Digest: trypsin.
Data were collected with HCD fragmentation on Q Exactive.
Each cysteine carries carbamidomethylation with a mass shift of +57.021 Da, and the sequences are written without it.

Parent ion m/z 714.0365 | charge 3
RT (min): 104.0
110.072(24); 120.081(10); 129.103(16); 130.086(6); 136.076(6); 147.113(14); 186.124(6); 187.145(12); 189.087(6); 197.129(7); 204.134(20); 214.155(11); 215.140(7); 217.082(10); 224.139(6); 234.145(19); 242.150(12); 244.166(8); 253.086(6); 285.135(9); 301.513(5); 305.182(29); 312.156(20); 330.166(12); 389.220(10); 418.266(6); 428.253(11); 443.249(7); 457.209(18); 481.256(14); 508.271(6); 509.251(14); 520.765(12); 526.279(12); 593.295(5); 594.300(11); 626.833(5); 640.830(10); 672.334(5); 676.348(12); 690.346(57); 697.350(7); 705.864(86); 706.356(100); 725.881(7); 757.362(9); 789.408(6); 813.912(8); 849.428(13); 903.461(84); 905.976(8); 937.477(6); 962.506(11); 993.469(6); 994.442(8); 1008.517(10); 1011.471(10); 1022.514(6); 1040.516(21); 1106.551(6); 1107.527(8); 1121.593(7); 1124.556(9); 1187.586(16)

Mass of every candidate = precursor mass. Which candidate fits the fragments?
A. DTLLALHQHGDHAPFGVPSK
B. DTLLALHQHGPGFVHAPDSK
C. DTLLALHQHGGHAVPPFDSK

C = DTLLALHQHGGHAVPPFDSK. Match counts for b and y ions: 10 for A, 10 for B and 16 for C.

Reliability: very high
Peak identities: 147.113 y1, 234.145 y2, 593.295 y5, 690.346 y6, 789.408 y7, 757.362 y14++, 813.912 y15++, 849.428 y16++, 905.976 y17++, 962.506 y18++, 217.082 b2, 330.166 b3, 443.249 b4, 640.830 b12++, 676.348 b13++, 725.881 b14++, 129.103 y1-H2O, 130.086 y1-NH3, 672.334 y6-H2O, 312.156 b3-H2O, 189.087 a2, 457.209 internal PPFD, 110.072 imm(H), 120.081 imm(F)